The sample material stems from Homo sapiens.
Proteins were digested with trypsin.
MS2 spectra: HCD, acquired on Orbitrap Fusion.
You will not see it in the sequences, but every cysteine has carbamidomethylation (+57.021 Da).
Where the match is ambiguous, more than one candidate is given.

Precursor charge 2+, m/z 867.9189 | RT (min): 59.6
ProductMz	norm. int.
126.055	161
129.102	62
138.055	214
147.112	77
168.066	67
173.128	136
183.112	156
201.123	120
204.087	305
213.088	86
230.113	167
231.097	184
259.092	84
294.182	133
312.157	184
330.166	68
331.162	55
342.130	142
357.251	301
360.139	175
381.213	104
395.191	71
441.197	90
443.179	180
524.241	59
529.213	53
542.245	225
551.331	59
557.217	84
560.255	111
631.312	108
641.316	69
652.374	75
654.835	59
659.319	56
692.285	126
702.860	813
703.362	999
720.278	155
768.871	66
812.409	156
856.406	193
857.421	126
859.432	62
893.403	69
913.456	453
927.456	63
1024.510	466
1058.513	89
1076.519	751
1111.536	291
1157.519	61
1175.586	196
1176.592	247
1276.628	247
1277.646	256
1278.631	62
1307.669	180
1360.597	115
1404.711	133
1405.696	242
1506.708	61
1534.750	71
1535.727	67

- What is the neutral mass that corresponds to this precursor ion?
  Using (m/z − 1.00728) × 2, the mass is 1733.823 Da.

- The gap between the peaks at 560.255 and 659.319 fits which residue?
  Observed difference: 99.064. Matching residue: valine (V). Residue mass: 99.068.

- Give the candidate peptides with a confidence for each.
  VTEETVYTCTGHPLK
Reliability: high

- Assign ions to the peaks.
  129.102 y1-H2O+
147.112 y1+
173.128 a2+
183.112 b2-H2O+
201.123 b2+
312.157 b3-H2O+
330.166 b3+
342.130 int. TEE-H2O
357.251 y3+
360.139 int. TEE
441.197 b4-H2O+
542.245 b5-H2O+
551.331 y5+
560.255 b5+
641.316 b6-H2O+
652.374 y6+
659.319 b6+
812.409 y7+
913.456 y8+
1058.513 y9-H2O+
1076.519 y9+
1175.586 y10+
1176.592 y10+ isotope
1276.628 y11+
1360.597 b12-H2O+
Looks chimeric with: TQTPPVSPAPQPTEER, 2+, precursor 867.94. Ions: b2+ 230.113, b3+ 331.162, y8+ 927.456, y9+ 1024.510, y10+ 1111.536, y13+ 1404.711